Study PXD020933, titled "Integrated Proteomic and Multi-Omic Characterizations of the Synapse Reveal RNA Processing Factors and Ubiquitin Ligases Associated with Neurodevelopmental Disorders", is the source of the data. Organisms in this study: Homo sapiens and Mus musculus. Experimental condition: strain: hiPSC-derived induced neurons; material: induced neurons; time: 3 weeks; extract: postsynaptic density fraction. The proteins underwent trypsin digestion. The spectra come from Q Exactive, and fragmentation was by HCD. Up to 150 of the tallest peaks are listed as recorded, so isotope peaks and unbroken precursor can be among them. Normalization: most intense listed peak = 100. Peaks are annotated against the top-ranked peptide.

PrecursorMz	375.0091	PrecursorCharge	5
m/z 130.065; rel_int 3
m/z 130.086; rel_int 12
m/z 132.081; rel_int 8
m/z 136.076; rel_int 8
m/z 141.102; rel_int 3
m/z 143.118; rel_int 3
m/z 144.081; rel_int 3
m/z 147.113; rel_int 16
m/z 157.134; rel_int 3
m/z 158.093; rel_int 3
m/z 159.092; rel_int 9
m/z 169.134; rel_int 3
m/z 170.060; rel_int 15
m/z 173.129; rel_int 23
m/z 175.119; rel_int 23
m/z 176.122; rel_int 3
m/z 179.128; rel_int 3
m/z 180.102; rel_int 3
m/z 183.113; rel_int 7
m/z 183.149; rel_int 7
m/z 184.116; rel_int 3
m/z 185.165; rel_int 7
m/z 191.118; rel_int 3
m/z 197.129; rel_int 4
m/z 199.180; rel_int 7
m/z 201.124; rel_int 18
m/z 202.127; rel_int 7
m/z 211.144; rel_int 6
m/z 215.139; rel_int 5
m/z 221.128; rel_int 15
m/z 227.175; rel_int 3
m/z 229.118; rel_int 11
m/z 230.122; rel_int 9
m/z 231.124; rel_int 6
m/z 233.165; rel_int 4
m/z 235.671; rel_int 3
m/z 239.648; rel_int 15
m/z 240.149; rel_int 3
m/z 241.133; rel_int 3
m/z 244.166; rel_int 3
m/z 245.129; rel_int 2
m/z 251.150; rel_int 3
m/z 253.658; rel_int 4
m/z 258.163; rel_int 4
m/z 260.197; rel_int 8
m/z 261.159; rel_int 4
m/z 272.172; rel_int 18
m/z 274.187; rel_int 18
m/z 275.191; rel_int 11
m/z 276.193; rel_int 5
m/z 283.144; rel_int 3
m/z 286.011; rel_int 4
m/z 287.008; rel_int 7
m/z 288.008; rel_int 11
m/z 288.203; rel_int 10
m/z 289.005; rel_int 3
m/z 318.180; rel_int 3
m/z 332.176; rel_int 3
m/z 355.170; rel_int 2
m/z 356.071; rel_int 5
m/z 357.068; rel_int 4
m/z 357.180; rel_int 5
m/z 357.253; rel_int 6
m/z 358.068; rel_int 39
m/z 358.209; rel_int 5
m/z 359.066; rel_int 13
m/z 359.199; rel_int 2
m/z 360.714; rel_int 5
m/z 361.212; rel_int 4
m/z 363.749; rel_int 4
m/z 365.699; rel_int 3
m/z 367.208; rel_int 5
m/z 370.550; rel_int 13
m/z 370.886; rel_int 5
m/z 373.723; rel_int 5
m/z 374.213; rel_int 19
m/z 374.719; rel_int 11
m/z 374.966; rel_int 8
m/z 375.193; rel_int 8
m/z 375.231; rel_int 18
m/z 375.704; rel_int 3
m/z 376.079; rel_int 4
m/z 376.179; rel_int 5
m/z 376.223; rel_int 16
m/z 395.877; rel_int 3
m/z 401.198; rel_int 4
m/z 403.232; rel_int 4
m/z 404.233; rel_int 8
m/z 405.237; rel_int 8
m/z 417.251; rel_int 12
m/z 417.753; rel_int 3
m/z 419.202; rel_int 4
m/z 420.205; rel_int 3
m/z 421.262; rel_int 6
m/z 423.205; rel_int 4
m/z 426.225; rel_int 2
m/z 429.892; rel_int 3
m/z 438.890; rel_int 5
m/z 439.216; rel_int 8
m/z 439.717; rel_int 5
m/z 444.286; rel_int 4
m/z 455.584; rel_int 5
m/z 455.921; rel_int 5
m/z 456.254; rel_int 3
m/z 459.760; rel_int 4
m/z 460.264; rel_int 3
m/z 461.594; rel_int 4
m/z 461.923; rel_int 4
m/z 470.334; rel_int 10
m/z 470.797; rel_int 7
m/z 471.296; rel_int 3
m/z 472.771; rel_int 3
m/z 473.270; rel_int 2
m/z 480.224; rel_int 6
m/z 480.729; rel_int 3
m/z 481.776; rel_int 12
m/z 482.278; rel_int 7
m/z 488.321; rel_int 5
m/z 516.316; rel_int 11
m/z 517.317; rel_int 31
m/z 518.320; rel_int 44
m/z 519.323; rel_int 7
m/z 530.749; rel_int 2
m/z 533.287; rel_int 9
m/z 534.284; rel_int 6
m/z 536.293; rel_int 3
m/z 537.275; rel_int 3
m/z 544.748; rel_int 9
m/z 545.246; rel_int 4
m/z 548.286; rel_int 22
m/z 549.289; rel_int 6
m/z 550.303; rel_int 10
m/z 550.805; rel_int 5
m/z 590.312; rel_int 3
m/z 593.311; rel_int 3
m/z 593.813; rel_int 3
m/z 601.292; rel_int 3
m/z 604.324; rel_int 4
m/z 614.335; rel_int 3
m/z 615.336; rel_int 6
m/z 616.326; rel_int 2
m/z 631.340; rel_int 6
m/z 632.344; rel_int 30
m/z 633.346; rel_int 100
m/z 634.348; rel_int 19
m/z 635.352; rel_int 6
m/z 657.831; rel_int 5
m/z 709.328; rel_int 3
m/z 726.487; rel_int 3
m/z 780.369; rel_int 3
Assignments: 147.113 y_1 +K, 260.197 y_2 +L, 357.253 y_3 +P, 179.128 y_3^2, 444.286 y_4 +S, 227.175 b_2 +IL, 550.303 b_5 +HDA, 536.293 b_9^2, 593.311 b_10^2 +N, 395.877 b_10^3, 657.831 b_11^2 +E, 438.890 b_11^3, 130.086 y_1-NH3, 199.180 a_2, 593.813 b_10^2 isotope
Candidate peptides: {"ILHDADRIHNELSPLK": "90%"}
PTMs: none
Formula: C82H135N25O25
Monoisotopic mass: 1870.0061 Da
Precursor mass error: +1.6 ppm
Share of listed intensity explained: 8%
Protein: Phosphatidylinositol 4-kinase alpha (PI4KA, P42356)